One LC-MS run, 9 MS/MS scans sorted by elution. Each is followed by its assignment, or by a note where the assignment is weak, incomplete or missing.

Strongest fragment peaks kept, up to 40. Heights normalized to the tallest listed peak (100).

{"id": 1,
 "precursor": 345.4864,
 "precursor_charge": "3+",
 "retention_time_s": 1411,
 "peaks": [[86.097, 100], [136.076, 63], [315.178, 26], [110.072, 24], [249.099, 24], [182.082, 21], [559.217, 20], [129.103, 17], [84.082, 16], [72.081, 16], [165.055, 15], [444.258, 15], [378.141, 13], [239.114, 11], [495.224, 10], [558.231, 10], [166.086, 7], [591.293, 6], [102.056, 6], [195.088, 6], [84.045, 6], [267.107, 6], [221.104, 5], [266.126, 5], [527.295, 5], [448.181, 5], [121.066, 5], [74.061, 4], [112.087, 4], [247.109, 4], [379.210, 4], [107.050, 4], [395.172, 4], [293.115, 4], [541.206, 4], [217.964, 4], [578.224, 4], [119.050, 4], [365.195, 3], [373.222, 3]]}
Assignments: none
Top candidate: no peptide assigned
Neutral mass: 1033.437 Da

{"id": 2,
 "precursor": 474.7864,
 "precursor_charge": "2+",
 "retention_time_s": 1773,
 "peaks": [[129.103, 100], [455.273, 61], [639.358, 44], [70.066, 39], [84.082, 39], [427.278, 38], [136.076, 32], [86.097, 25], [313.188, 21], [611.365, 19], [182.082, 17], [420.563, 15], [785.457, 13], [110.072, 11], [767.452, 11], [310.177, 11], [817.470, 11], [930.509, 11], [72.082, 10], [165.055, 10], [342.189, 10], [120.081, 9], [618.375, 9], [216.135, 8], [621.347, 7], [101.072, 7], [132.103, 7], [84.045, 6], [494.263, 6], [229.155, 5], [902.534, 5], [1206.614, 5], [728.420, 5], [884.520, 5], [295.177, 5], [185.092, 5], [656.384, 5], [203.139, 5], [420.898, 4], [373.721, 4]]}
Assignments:
132.103 y1
203.139 y2
618.375 b5
373.721 b6++
817.470 b7
313.188 y3-H2O
728.420 b6-H2O
72.082 imm V
84.045 imm Q-NH3
84.082 imm K-NH3
86.097 imm L/I
101.072 imm Q
120.081 imm F
Top candidate: FVRSKQAL [weak, 60%]; or anything else [weak, 40%]
Neutral mass: 947.558 Da
Another precursor seems to contribute: RGQIPSKY (2+, m/z 474.77): y1 182.082, y2 310.177, b3 342.189, b4 455.273, y4 494.263, b6 639.358, b7 767.452

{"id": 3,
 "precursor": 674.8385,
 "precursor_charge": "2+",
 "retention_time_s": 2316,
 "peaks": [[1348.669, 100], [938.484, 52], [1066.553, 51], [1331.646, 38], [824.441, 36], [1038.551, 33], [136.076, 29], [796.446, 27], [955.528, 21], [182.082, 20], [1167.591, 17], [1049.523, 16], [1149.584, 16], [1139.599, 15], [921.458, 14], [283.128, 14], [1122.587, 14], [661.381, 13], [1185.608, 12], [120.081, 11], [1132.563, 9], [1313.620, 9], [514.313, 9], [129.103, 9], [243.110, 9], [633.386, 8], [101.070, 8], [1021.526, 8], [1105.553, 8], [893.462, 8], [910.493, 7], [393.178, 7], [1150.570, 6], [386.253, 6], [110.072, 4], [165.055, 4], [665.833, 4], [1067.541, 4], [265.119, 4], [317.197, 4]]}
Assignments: none
Top candidate: not identified
Neutral mass: 1347.662 Da

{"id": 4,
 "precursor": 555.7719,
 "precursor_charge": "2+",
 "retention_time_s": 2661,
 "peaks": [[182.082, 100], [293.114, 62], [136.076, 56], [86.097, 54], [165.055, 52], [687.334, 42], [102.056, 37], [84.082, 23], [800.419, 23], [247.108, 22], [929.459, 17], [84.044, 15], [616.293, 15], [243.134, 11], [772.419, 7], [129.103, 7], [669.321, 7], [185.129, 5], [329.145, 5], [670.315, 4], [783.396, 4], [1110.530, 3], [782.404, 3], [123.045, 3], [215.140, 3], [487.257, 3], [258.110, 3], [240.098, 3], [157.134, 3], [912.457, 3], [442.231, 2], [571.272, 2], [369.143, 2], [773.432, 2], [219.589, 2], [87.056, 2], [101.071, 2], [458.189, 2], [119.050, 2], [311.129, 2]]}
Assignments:
182.082 y1
311.129 y2
487.257 b4
616.293 b5
687.334 b6
800.419 b7
929.459 b8
293.114 y2-H2O
669.321 b6-H2O
670.315 b6-NH3
782.404 b7-H2O
783.396 b7-NH3
772.419 a7
1110.530 parent
157.134 int AL-CO
185.129 int AL
215.140 int LE-CO
240.098 int EQ-H2O
243.134 int LE
258.110 int EQ
329.145 int QEA
442.231 int QEAL
458.189 int EQEA
84.044 imm E-H2O
84.082 imm K-NH3
86.097 imm L/I
101.071 imm Q
102.056 imm E
136.076 imm Y
Top candidate: KTEQEALEY [strong, 95%]
Cleavages seen: 5 of 8; Organism: Homo sapiens; Neutral mass: 1109.529 Da; Residues the ladder does not order: K1-Q4

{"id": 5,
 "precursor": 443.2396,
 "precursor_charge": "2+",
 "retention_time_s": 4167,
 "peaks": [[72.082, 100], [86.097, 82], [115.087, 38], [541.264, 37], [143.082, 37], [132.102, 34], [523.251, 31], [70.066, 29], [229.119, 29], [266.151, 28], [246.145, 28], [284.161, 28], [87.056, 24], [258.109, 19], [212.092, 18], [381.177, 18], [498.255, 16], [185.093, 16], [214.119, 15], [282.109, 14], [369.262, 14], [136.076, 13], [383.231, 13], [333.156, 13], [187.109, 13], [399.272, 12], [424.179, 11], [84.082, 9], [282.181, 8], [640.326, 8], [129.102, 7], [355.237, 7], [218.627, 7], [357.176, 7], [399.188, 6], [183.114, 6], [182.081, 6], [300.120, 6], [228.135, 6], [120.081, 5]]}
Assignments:
132.102 y1
246.145 y2
143.082 b2
258.109 b3
541.264 b6
640.326 b7
228.135 y2-H2O
229.119 y2-NH3
424.179 b5-H2O
523.251 b6-H2O
115.087 a2
185.093 int PS
187.109 int SV
214.119 int VN
266.151 int PSV-H2O
282.109 int DPS-H2O
284.161 int PSV
300.120 int DPS
383.231 int PSVV
399.188 int DPSV
70.066 imm P
72.082 imm V
86.097 imm L/I
87.056 imm N
Top candidate: AADPSVVNL [strong, 90%]
Cleavages seen: 5 of 8; Organism: Homo sapiens; Neutral mass: 884.465 Da; Residues the ladder does not order: P4-V6

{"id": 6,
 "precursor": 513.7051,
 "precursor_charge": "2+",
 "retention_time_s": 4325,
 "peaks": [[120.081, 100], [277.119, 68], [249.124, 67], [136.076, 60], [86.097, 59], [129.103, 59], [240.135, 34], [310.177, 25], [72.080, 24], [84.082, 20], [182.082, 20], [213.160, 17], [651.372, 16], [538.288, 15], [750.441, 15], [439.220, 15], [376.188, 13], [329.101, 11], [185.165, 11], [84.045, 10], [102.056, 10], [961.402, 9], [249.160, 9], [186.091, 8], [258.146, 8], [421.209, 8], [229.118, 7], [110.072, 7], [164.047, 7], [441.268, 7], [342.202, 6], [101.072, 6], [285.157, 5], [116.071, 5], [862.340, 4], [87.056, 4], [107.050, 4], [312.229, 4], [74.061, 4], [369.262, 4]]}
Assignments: none
Top candidate: none found
Neutral mass: 1025.396 Da
A peptide near this m/z would explain some peaks: FEVLVEKY (2+, m/z 513.78): y1 182.082, b2 277.119, y2 310.177, b3 376.188, y3 439.220, y4 538.288, y5 651.372, y6 750.441

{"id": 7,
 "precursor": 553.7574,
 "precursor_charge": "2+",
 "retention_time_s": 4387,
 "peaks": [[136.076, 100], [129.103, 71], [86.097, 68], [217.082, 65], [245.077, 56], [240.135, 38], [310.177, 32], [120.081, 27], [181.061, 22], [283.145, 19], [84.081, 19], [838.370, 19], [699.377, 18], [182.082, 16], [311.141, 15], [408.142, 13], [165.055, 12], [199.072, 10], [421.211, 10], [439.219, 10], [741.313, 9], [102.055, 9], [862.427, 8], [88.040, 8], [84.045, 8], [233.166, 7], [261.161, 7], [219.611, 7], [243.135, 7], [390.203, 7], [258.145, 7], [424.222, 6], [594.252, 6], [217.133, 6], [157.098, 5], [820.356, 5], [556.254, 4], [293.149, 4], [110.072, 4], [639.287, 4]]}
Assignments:
182.082 y1
310.177 y2
439.219 y3
699.377 y5
245.077 b2
408.142 b3
293.149 y2-NH3
421.211 y3-H2O
88.040 a1
217.082 a2
233.166 int FL-CO
240.135 int EK-H2O
243.135 int LE
258.145 int EK
261.161 int FL
283.145 int YF-CO
311.141 int YF
390.203 int FLE
424.222 int YFL
84.045 imm E-H2O
84.081 imm K-NH3
86.097 imm L/I
102.055 imm E
120.081 imm F
136.076 imm Y
Top candidate: DEYFLEKY [strong, 90%]
Cleavages seen: 5 of 7; Organism: Homo sapiens; Neutral mass: 1105.500 Da; Residues the ladder does not order: D1-E2, F4-L5

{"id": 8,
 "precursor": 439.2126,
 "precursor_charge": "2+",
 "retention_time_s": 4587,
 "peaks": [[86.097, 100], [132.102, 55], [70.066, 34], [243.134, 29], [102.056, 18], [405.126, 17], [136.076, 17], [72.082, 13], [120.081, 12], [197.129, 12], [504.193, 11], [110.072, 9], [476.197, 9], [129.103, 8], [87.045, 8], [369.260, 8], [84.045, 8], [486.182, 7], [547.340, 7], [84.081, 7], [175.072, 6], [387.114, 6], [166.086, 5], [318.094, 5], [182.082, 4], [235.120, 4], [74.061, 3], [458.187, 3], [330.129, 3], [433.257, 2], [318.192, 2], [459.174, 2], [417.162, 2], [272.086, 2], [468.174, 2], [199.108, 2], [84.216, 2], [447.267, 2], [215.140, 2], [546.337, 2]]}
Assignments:
132.102 y1
175.072 b2
405.126 b4
504.193 b5
243.134 y2-H2O
272.086 b3-H2O
387.114 b4-H2O
486.182 b5-H2O
476.197 a5
318.094 int SDD
330.129 int DDV
417.162 int SDDV
72.082 imm V
84.045 imm E-H2O
86.097 imm L/I
102.056 imm E
Top candidate: SSDDVIEL [moderate, 75%]; or anything else [very weak, 25%]
Neutral mass: 876.411 Da

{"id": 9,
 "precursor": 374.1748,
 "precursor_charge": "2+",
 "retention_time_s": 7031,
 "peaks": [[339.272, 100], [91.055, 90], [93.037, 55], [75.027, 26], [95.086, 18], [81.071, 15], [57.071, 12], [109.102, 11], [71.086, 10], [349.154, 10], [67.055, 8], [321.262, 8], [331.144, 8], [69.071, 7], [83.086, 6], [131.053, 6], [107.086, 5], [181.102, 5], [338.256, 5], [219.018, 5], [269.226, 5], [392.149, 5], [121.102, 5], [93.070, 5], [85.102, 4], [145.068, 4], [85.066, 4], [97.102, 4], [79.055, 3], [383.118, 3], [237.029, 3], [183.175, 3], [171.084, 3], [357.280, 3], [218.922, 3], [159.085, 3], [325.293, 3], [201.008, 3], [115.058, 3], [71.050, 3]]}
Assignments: none
Top candidate: unknown
Neutral mass: 746.335 Da

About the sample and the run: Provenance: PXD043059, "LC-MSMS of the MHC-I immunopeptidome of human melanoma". Sample species: Homo sapiens. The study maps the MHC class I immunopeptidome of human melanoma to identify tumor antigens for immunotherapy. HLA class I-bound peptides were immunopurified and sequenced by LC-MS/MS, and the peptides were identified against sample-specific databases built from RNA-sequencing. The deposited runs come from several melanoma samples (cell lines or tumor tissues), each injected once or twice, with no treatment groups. Experimental condition: extract: MHC class I immunoprecipitated peptides. Digestion enzyme: none used. The peptides were measured on orbitrap.